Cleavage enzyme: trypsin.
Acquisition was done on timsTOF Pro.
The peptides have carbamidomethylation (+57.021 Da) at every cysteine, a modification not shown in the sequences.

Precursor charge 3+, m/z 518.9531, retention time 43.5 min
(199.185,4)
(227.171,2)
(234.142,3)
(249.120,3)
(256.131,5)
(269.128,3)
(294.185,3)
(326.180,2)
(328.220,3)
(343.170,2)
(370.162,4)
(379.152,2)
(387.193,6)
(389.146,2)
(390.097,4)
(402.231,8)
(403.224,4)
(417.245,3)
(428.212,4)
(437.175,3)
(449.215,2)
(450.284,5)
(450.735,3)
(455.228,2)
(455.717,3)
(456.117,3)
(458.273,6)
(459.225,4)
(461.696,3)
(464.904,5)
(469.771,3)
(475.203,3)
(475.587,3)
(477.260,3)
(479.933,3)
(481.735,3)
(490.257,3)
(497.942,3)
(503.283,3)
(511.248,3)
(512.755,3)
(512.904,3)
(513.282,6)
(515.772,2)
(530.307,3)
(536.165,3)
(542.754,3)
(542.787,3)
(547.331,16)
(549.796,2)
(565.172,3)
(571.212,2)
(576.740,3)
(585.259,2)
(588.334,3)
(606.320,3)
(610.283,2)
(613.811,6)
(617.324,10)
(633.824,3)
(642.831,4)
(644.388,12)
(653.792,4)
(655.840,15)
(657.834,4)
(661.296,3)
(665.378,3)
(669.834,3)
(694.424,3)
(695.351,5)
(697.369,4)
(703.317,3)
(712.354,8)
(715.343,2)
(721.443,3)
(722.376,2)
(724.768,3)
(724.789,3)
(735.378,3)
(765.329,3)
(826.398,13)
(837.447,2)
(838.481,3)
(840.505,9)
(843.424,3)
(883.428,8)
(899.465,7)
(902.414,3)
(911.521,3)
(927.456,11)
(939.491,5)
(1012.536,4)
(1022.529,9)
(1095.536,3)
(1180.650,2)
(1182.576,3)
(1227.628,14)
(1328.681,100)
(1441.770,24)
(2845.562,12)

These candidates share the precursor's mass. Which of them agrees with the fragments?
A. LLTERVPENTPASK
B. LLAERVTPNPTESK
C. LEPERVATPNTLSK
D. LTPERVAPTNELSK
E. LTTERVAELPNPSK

LLTERVPENTPASK, candidate A. Matched b and y ions stand at 12 for A, 4 for B, 2 for C, 2 for D and 3 for E.

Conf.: 0.99
Identified fragments: 1328.681 -> y12; 1441.770 -> y13; 655.840 -> y12-H2O++; 1227.628 -> y11; 826.398 -> y8-NH3; 617.324 -> y6; 402.231 -> y4; 513.282 -> precursor-NH3+++; 256.131 -> int(PAS); 234.142 -> y2; 469.771 -> b8++; 843.424 -> y8; 503.283 -> y5; 328.220 -> b3; 694.424 -> b6-H2O; 549.796 -> y10++; 610.283 -> int(PENTPA); 227.171 -> b2